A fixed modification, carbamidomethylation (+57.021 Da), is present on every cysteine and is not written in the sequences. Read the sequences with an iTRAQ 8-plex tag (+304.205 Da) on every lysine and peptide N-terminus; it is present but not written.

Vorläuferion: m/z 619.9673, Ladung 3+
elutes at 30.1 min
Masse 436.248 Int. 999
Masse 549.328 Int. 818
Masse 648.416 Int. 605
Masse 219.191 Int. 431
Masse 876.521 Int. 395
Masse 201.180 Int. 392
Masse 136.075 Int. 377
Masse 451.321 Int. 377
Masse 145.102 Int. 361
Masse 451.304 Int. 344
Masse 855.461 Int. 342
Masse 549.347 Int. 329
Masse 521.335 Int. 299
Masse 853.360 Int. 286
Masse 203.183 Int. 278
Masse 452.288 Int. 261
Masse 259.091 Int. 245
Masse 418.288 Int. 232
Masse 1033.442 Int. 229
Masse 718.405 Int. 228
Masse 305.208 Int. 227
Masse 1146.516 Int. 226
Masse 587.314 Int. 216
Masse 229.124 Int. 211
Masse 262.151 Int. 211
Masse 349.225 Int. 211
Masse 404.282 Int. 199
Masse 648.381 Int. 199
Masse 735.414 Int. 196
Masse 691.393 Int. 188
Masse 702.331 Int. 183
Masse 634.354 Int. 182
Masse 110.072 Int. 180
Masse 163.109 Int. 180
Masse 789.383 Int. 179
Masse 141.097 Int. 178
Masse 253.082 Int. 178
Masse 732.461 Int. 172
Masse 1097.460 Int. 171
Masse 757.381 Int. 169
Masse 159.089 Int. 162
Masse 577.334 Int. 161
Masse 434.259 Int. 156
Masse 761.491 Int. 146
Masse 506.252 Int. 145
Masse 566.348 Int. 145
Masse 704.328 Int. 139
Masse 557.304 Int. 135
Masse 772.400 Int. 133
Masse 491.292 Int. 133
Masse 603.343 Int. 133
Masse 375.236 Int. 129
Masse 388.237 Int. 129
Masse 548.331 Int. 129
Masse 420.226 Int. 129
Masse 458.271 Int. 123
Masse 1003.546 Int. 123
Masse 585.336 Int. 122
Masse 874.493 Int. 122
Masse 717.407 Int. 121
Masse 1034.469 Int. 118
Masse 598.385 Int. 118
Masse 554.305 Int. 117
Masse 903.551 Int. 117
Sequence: MLVLDESDEM[Oxidation]LSR - 99%
Mods: oxidation on M10; Chemical formula: C70[13C]7H132N19[15N]O28S2; Calculated monoisotopic mass: 1856.9167 Da; Error: -19.7 ppm; Cleavages seen: 8 of 12; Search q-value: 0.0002; Residues whose order the peaks leave open: S7-M10, S12-R13
Interpreted peaks:
Masse 436.248 Int. 999 "b1"
Masse 549.328 Int. 818 "b2"
Masse 648.416 Int. 605 "b3"
Masse 219.191 Int. 431 "n/a"
Masse 876.521 Int. 395 "b5"
Masse 201.180 Int. 392 "n/a"
Masse 136.075 Int. 377 "n/a"
Masse 451.321 Int. 377 "n/a"
Masse 145.102 Int. 361 "n/a"
Masse 451.304 Int. 344 "n/a"
Masse 855.461 Int. 342 "n/a"
Masse 549.347 Int. 329 "n/a"
Masse 521.335 Int. 299 "a2"
Masse 853.360 Int. 286 "y7"
Masse 203.183 Int. 278 "n/a"
Masse 452.288 Int. 261 "n/a"
Masse 259.091 Int. 245 "n/a"
Masse 418.288 Int. 232 "n/a"
Masse 1033.442 Int. 229 "y9-CH4SO"
Masse 718.405 Int. 228 "n/a"
Masse 305.208 Int. 227 "n/a"
Masse 1146.516 Int. 226 "n/a"
Masse 587.314 Int. 216 "y5-CH4SO"
Masse 229.124 Int. 211 "n/a"
Masse 262.151 Int. 211 "y2"
Masse 349.225 Int. 211 "n/a"
Masse 404.282 Int. 199 "n/a"
Masse 648.381 Int. 199 "n/a"
Masse 735.414 Int. 196 "n/a"
Masse 691.393 Int. 188 "n/a"
Masse 702.331 Int. 183 "n/a"
Masse 634.354 Int. 182 "n/a"
Masse 110.072 Int. 180 "n/a"
Masse 163.109 Int. 180 "n/a"
Masse 789.383 Int. 179 "n/a"
Masse 141.097 Int. 178 "n/a"
Masse 253.082 Int. 178 "n/a"
Masse 732.461 Int. 172 "n/a"
Masse 1097.460 Int. 171 "y9"
Masse 757.381 Int. 169 "n/a"
Masse 159.089 Int. 162 "n/a"
Masse 577.334 Int. 161 "n/a"
Masse 434.259 Int. 156 "n/a"
Masse 761.491 Int. 146 "b4"
Masse 506.252 Int. 145 "n/a"
Masse 566.348 Int. 145 "n/a"
Masse 704.328 Int. 139 "n/a"
Masse 557.304 Int. 135 "n/a"
Masse 772.400 Int. 133 "n/a"
Masse 491.292 Int. 133 "n/a"
Masse 603.343 Int. 133 "n/a"
Masse 375.236 Int. 129 "y3"
Masse 388.237 Int. 129 "n/a"
Masse 548.331 Int. 129 "n/a"
Masse 420.226 Int. 129 "n/a"
Masse 458.271 Int. 123 "y4-CH4SO"
Masse 1003.546 Int. 123 "n/a"
Masse 585.336 Int. 122 "n/a"
Masse 874.493 Int. 122 "n/a"
Masse 717.407 Int. 121 "n/a"
Masse 1034.469 Int. 118 "n/a"
Masse 598.385 Int. 118 "n/a"
Masse 554.305 Int. 117 "n/a"
Masse 903.551 Int. 117 "n/a"

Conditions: The sample originates from Arachis hypogaea. Experimental condition: run type: fraction series; material: shell; extract: high-pH reversed-phase peptide fraction; itraq channels: mixed treatment conditions. The protease here was trypsin. Analysis was carried out on TripleTOF 5600.